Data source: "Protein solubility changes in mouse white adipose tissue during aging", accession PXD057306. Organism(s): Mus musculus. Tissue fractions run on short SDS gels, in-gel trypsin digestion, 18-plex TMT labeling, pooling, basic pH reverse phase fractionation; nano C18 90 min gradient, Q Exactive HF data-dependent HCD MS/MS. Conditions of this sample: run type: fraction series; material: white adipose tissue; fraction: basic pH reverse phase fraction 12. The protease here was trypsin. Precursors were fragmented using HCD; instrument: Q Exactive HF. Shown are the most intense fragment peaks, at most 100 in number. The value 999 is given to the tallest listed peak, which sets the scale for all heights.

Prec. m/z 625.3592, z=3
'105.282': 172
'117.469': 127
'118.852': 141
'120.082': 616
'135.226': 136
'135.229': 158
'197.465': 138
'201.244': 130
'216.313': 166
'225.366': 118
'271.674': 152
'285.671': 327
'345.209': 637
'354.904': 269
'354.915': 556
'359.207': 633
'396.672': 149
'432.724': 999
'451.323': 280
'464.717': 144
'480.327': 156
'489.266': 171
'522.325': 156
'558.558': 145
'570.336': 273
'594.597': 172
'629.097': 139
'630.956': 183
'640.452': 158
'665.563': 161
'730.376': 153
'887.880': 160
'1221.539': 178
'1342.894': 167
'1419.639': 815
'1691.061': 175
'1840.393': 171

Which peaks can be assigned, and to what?
432.724 -> b5^2+, 359.207 -> b4^2+, 120.082 -> F immonium, 285.671 -> b3^2+, 451.323 -> y1, 570.336 -> b3, 489.266 -> b6^2+

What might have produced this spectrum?
[TMTpro]-HGAFM[Oxidation]LAFDLK[TMTpro]
Probability: 99%